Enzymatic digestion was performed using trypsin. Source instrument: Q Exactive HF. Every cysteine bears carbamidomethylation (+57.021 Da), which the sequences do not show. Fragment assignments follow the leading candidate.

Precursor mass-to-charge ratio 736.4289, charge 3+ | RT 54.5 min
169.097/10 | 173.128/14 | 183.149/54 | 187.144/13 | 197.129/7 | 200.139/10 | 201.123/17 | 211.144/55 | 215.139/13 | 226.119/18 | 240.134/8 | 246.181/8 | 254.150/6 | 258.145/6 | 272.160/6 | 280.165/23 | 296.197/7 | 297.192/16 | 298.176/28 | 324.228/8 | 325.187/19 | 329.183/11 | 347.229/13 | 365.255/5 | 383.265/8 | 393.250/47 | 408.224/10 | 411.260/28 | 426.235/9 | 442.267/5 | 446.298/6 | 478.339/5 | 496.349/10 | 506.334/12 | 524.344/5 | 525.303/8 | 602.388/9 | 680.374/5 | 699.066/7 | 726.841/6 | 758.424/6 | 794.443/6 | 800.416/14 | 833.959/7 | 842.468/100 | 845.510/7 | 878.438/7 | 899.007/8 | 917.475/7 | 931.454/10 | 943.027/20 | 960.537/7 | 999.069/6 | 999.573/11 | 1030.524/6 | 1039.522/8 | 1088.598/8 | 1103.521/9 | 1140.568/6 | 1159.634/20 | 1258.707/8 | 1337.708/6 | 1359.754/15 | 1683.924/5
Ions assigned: 169.097 is int. PA | 173.128 is int. IS-CO | 183.149 is a(2) | 201.123 is int. IS | 211.144 is b(2) | 215.139 is y(4)-NH3^2 | 226.119 is int. PAG | 240.134 is int. GVT-H2O | 246.181 is y(2) | 254.150 is int. TVA-H2O | 258.145 is int. GVT | 272.160 is int. TVA | 280.165 is int. PIS-H2O | 298.176 is int. PIS | 324.228 is b(3) | 325.187 is int. PAGV | 329.183 is int. AGVT | 347.229 is y(3) | 383.265 is a(4) | 393.250 is b(4)-H2O | 411.260 is b(4) | 426.235 is int. PAGVT | 446.298 is y(4) | 496.349 is a(5) | 506.334 is b(5)-H2O | 524.344 is b(5) | 525.303 is int. PAGVTV | 602.388 is y(6) | 680.374 is y(13)^2 | 758.424 is y(15)^2 | 794.443 is b(16)-H2O^2 | 833.959 is y(17)-NH3^2 | 842.468 is y(17)^2 | 845.510 is y(8) | 899.007 is y(18)^2 | 960.537 is y(9) | 999.069 is y(20)^2 | 999.573 is y(20)^2 isotope | 1088.598 is y(10) | 1159.634 is y(11) | 1258.707 is y(12) | 1359.754 is y(13) | 1683.924 is y(17)
Proposed sequence: LPISIPAGVTVAQDKDGVVTVK
Assignment confidence: almost certain
Other candidates: -
Molecular formula: C99H171N25O31
Share of listed intensity explained: 79%